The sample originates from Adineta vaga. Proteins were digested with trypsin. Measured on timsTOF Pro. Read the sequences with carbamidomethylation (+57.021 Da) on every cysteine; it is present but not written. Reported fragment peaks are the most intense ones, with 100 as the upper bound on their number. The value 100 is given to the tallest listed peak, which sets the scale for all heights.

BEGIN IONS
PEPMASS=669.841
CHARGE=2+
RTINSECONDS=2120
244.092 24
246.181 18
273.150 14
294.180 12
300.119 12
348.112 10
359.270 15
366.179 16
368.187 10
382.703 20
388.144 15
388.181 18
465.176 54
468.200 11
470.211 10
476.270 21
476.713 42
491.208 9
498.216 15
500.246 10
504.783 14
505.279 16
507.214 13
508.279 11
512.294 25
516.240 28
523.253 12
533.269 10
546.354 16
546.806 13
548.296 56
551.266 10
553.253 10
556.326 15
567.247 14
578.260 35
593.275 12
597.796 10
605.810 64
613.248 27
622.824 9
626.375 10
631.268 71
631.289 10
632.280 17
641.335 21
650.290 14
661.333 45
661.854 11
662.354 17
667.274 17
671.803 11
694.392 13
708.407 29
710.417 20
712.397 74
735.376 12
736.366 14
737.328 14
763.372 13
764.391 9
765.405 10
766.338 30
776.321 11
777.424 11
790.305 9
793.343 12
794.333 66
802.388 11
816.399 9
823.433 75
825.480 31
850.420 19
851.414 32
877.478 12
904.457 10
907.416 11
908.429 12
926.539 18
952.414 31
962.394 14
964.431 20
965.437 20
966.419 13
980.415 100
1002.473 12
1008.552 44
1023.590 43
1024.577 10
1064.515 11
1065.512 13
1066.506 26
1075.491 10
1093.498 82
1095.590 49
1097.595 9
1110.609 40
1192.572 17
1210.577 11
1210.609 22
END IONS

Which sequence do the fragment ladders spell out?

The uncharged mass of the precursor at m/z 669.841 (2+) is 1337.667 Da.

y series | from C-terminus | start H2O + H+ (19.018):
y2 246.181: +227.163 = possibly K + V
y3 359.270: +113.089 = L/I
y5 708.407: +349.137 = possibly W + Y
y6 823.433: +115.026 = D
y8 1008.552: +185.119 = possibly G + K
y9 1095.590: +87.038 = S
y10 1210.609: +115.019 = D
Step from the last y ion to MH+: 128.07 = possibly Q, or A + G

In the b series, reading runs from the N-terminus and begins at a proton (1.007):
b ion 244.092: +243.085 = possibly D + Q, or E + N, or G + W
b ion 388.144: +144.052 = possibly G + S
b ion 516.240: +128.096 = K
b ion 631.268: +115.028 = D
b ion 794.333: +163.065 = Y
b ion 980.415: +186.082 = W
b ion 1093.498: +113.083 = L/I
b ion 1192.572: +99.074 = V
What is left from the last b ion to MH+ less water: 128.09 = K

From b 388.144, y 1008.552 and the neutral mass: 57.01 = G

Together the steps give [128.07]DSGKDYWLVK, with each open stretch written as its mass. I and L are not distinguished.

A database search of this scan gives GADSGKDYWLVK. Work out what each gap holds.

- GA: calculated 128.059, observed 128.07
Its calculated mass is 1337.662 Da, and the precursor gives 1337.667.

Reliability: high, 99%
Identified fragments: b9 at 980.415; b10 at 1093.498; y6 at 823.433; b7 at 631.268; b8 at 794.333; y10++ at 605.810; y9++ at 548.296; DYW internal at 465.176; y9 at 1095.590; p-NH3++ at 661.333; y8 at 1008.552; DYWL internal at 578.260; a9 at 952.414; a8 at 766.338; y5 at 708.407; b6 at 516.240; b7-H2O at 613.248; b3 at 244.092; y10 at 1210.609; y11++ at 641.335; y7++ at 476.270; DSGK internal at 388.181; y2 at 246.181; b11 at 1192.572; y8++ 13C at 505.279; b5 at 388.144; y3 at 359.270; y8++ at 504.783; b9-H2O at 962.394; KDYW internal at 593.275; b8-H2O at 776.321; b10-H2O at 1075.491